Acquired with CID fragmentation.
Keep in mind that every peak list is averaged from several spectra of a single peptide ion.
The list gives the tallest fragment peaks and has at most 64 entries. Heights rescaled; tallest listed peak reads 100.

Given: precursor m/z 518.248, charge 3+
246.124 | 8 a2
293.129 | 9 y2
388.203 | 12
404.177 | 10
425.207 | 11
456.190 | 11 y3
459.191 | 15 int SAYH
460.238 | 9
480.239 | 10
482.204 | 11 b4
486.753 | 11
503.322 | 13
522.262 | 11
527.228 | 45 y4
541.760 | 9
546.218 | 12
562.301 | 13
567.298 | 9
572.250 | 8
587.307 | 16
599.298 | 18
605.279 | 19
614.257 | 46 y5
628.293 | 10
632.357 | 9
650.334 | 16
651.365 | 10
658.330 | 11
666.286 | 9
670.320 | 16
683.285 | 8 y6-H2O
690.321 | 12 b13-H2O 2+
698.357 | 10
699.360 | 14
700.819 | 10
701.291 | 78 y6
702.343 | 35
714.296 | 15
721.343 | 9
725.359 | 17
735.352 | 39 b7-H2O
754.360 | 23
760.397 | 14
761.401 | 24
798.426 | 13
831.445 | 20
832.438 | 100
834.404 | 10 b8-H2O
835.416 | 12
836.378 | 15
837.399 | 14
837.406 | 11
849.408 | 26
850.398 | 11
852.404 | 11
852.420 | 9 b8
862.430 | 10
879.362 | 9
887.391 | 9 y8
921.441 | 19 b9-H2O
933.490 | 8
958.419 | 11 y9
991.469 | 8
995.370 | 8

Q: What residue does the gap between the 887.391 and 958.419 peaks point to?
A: Gap 71.028: alanine (A), residue mass 71.037.

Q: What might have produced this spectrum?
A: SWAHLASVSSAYHH, 0.99

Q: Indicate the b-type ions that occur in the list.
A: b4 and b8.

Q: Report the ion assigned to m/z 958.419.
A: Assignment for m/z 958.419: y9, i.e. the last 9 residues (ASVSSAYHH), charge 1+.

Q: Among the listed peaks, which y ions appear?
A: y2, y3, y4, y5, y6, y8 and y9.